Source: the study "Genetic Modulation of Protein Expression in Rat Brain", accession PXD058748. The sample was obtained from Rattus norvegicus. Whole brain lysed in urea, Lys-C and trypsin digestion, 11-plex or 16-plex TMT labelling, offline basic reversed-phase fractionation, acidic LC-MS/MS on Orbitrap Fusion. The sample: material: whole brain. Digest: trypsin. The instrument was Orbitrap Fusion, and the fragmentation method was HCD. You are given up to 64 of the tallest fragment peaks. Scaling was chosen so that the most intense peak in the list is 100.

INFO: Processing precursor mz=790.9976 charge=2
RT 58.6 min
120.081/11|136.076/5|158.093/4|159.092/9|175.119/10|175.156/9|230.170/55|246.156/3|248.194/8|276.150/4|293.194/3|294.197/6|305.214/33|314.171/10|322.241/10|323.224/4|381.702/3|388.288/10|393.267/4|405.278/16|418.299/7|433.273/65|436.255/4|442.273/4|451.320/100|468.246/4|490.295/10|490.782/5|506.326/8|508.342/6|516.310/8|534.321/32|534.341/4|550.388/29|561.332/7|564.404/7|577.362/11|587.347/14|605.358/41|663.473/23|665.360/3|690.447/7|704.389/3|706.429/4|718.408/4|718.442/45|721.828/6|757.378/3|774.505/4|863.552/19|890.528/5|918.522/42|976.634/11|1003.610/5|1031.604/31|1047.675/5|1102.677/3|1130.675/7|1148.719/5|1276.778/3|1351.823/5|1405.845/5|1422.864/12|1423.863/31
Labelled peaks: 305.214: cleaved tag, 314.171: int LAE, 405.278: a(1), 433.273: b(1), 451.320: y(1), 506.326: a(2), 516.310: b(2)-H2O, 534.321: b(2), 550.388: y(2), 577.362: a(3), 587.347: b(3)-H2O, 605.358: b(3), 663.473: y(3), 690.447: a(4), 718.442: b(4), 774.505: y(4)-H2O, 863.552: y(5), 890.528: a(6), 918.522: b(6), 976.634: y(6), 1003.610: a(7), 1031.604: b(7), 1047.675: y(7), 1102.677: a(8), 1130.675: b(8), 1148.719: y(8)
Putative peptide: (tmtpro)-QTALAELVK(tmtpro)
Confidence: 99%
Also possible: none
Modifications: a TMTpro tag on the N-terminus and a TMTpro tag on K9 | Theoretical neutral mass: 1579.9794 Da | Share of listed intensity explained: 66% | Backbone bonds with an ion: 7 of 8 | Precursor neutral mass: 1579.981 Da | Order not fixed by the main ion series: A5-E6